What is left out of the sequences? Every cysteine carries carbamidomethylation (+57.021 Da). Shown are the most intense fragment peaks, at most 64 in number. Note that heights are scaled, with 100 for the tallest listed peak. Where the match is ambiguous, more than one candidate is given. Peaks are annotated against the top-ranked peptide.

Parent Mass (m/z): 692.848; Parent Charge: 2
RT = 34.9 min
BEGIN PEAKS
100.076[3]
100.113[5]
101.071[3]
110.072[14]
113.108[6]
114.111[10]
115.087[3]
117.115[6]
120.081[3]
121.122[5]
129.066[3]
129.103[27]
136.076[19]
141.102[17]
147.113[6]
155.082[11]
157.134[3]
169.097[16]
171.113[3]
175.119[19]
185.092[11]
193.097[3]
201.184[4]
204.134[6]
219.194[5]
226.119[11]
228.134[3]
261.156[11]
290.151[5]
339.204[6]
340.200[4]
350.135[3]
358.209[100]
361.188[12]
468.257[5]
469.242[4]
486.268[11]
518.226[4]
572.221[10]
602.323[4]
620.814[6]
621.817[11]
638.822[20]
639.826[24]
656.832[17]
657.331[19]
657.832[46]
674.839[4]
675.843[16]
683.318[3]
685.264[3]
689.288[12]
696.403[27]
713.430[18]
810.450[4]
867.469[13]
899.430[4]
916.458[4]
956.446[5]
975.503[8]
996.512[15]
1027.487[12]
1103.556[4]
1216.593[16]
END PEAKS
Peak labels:
y4: 358.209
y7: 696.403
y1-H2O: 129.103
immonium Y: 136.076
y13++: 657.331
a2: 141.102
y12: 1216.593
b2: 169.097
y10: 996.512
y9: 867.469
b7: 689.288
b10: 1027.487
b3: 226.119
y5: 486.268
y3: 261.156
int(PG): 155.082
y1: 147.113
int(PIQ): 339.204
y2: 204.134
b5: 518.226
y4-H2O: 340.200
b9: 899.430
y5-NH3: 469.242
y8: 810.450
immonium Q: 101.071
int(GYE): 350.135
Best hit: APGYEGNPIQPGGK, 0.99
Formula: C61H93N17O20; Source protein: Basement membrane-specific heparan sulfate proteoglycan core protein (HSPG2, P98160); Taxon: Homo sapiens; Neutral mass: 1383.681 Da; Order not shown by the fragments: P8-I9

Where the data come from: Sampled organism(s): Homo sapiens. Conditions of this sample: material: kidney tissue; method: LC-MS/MS, Q Exactive HF. MS2 fragmentation method: HCD.